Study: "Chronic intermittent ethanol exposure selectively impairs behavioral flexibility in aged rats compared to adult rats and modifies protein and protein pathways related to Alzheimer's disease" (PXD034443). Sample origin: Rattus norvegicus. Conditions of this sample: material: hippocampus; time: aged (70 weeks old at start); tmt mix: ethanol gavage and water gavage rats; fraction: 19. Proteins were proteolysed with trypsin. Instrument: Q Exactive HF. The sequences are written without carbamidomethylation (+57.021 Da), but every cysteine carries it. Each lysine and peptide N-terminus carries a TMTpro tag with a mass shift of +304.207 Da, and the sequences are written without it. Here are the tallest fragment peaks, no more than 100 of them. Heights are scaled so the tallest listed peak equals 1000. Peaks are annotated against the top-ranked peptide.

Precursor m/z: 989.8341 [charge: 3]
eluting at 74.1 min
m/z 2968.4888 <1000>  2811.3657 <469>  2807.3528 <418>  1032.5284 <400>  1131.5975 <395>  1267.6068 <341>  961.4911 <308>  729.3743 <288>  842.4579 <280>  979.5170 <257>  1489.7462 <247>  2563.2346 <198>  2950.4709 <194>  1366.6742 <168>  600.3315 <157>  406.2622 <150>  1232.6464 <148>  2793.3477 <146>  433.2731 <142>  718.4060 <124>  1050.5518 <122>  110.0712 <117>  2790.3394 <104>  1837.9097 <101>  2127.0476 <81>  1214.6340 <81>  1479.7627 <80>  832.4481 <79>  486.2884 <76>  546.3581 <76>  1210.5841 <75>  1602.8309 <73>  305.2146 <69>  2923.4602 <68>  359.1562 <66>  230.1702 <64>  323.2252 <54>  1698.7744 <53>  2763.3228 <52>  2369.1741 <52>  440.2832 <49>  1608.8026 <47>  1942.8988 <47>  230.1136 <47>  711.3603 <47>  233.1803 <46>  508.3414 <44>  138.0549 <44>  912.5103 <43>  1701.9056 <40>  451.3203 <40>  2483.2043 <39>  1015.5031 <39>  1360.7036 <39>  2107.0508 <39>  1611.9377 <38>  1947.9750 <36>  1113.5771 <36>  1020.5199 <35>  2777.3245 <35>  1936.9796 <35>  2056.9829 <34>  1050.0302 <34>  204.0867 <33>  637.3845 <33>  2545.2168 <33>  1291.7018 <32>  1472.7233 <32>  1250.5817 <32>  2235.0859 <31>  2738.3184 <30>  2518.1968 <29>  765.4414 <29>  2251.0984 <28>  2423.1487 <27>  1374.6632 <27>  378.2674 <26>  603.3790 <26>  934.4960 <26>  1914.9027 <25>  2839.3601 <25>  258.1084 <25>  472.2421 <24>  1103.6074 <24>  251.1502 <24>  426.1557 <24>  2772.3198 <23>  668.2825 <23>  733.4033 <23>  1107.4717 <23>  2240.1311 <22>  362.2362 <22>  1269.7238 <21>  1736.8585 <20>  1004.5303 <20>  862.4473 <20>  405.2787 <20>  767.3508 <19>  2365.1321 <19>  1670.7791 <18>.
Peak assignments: 451.3203: y1 +K; 508.3414: y2 +G; 637.3845: y3 +E; 765.4414: y4 +Q; 912.5103: y5 +F; 1269.7238: y8 +PFL; 1947.9750: y14; 2235.0859: y17 +EGT; 406.2622: b1 +T; 733.4033: b4 +PTE; 862.4473: b5 +E; 1020.5199: b7 +GT; 1698.7744: b13; 1942.8988: b15 +PF; 2545.2168: y20-NH3; 378.2674: a1; 1670.7791: a13; 1914.9027: a15; 305.2146: tag ion
Call: TPTEEGTPTSEQNPFLFQEGK with a sodium ion in place of a proton (+21.982 Da); the site is not settled
Probability correct: 0.40